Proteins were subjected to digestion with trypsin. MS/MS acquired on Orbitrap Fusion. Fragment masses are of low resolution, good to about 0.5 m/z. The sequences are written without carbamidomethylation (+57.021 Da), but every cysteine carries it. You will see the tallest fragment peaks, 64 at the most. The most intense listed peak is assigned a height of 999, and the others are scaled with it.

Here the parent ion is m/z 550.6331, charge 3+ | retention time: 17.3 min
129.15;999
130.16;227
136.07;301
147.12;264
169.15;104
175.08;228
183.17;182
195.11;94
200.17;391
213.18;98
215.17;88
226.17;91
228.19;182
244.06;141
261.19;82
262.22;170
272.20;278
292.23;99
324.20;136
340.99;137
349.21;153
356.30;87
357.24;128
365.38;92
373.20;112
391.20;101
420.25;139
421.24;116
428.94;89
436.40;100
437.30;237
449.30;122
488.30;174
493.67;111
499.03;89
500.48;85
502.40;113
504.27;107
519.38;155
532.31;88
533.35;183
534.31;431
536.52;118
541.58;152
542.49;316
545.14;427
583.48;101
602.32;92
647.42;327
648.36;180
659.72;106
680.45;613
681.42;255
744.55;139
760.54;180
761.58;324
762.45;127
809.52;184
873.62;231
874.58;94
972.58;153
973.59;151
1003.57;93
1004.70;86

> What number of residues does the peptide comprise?
The peptide has 15 residues.

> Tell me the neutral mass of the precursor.
Multiplying (m/z − 1.00728) by 3 gives a neutral mass of 1648.877 Da.

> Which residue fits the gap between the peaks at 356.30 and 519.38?
The spacing comes out at 163.08. That corresponds to tyrosine (Y), residue mass 163.06.

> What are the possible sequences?
KGGLYKDQIINASDK, probability 0.99

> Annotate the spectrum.
y1 at 147.12, y2 at 262.22, y3 at 349.21, y4 at 420.25, y5 at 534.31, y7 at 760.54, y14^2+ at 761.58, b4 at 356.30, b5 at 519.38, y1-H2O at 129.15, b2-NH3 at 169.15, b3-NH3 at 226.17, a3 at 215.17, y6^2+ or b6^2+ at 324.20, y6 or b6 at 647.42, y9 or b9 at 1003.57, imm(Y) at 136.07

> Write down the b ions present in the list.
b4 and b5.

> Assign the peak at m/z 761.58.
The peak at m/z 761.58 is the ion y14^2+, which here means the last 14 residues (GGLYKDQIINASDK), charge 2+.

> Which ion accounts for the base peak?
That's y1-H2O at m/z 129.15, in other words the last residue (K), charge 1+ after loss of water.

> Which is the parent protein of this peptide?
Transaldolase (tal, P57194), residues 61 to 75.